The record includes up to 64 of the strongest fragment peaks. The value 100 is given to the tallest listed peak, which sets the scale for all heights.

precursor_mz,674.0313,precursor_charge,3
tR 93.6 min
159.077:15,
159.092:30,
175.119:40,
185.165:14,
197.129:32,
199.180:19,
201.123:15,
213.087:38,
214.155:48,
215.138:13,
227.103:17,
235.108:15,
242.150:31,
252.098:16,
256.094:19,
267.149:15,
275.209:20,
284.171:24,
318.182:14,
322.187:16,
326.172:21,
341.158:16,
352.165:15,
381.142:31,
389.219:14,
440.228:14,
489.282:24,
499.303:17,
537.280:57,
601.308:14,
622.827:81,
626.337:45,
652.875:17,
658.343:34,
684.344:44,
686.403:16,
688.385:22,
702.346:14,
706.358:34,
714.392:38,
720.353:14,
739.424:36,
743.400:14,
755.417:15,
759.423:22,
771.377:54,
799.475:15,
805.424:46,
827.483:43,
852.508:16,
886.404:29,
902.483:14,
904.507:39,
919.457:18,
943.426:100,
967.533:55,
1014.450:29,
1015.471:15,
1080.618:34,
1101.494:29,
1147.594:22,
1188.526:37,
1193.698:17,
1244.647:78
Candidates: {"[Carbamidomethyl]-NPELSTQLIDIIHTAAAR": "60%"}
Observed mass: 2019.072 Da
Labelled peaks: y1 = 175.119, b2-17 = 252.098, b3-17 = 381.142, y5 = 489.282, y6 = 626.337, y12-17^2+ = 652.875, y7 = 739.424, y14^2+ = 755.417, y8 = 852.508, y9 = 967.533, y10 = 1080.618, y11 = 1193.698

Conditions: The biological material was derived from Homo sapiens. Recorded for this sample: material: anti-Flag immunoprecipitate from whole-cell lysate; extract: Flag affinity pull-down, SDS-PAGE gel bands. Digest: trypsin. Acquisition: HCD on Q Exactive HF.